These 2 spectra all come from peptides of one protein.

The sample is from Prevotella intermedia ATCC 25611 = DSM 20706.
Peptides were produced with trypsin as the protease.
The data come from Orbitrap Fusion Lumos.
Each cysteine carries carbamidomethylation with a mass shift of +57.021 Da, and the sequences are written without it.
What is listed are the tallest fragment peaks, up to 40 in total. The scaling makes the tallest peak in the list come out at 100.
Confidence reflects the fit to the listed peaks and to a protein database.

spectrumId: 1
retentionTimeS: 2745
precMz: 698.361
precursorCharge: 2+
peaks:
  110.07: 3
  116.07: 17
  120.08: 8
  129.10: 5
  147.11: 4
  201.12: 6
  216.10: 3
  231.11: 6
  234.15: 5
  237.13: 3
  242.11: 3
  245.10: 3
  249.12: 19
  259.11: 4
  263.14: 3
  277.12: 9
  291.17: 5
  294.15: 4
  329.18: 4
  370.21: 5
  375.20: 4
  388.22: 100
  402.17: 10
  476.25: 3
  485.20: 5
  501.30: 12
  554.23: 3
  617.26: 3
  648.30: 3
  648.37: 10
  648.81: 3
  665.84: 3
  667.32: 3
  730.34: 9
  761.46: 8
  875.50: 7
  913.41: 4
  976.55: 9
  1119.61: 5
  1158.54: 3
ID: EFE[Methyl]TNLFIPGSK (confidence 90%)
Fragment ions: 147.11 (y1), 234.15 (y2), 291.17 (y3), 388.22 (y4), 501.30 (y5), 648.37 (y6), 761.46 (y7), 875.50 (y8), 976.55 (y9), 1119.61 (y10), 277.12 (b2), 129.10 (y1-H2O), 370.21 (y4-H2O), 259.11 (b2-H2O), 402.17 (b3-H2O), 617.26 (b5-H2O), 730.34 (b6-H2O), 249.12 (a2), 216.10 (internal-TN), 242.11 (internal-PGS), 329.18 (internal-TNL), 375.20 (internal-NLF), 476.25 (internal-TNLF), 120.08 (immonium F)

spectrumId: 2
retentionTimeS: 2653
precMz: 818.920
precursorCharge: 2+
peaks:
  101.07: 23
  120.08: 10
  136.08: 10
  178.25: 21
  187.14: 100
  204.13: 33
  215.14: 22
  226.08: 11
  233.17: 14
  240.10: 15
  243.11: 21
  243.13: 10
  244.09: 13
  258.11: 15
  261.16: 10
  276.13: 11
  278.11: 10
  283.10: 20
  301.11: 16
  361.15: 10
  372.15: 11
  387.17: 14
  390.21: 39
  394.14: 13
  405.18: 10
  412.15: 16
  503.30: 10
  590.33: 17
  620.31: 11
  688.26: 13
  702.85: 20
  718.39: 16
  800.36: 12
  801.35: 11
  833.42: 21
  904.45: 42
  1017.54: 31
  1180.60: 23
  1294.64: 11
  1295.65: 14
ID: TIQNYLADQSLWGK (confidence 99%)
Fragment ions: 204.13 (y2), 390.21 (y3), 503.30 (y4), 590.33 (y5), 718.39 (y6), 833.42 (y7), 904.45 (y8), 1017.54 (y9), 1180.60 (y10), 1294.64 (y11), 215.14 (b2), 620.31 (b5), 702.85 (y12-H2O++), 187.14 (a2), 243.11 (internal-QN), 244.09 (internal-DQ), 278.11 (internal-NY), 101.07 (immonium Q), 136.08 (immonium Y), 1295.65 (y11 13C)

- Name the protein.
  succinate dehydrogenase (sdhA, A0A0S3UKA6).

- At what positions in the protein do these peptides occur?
  TIQNYLADQSLWGK (475-488), EFETNLFIPGSK (556-567).

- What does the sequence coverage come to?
  A total of 26 of 660 residues (4%).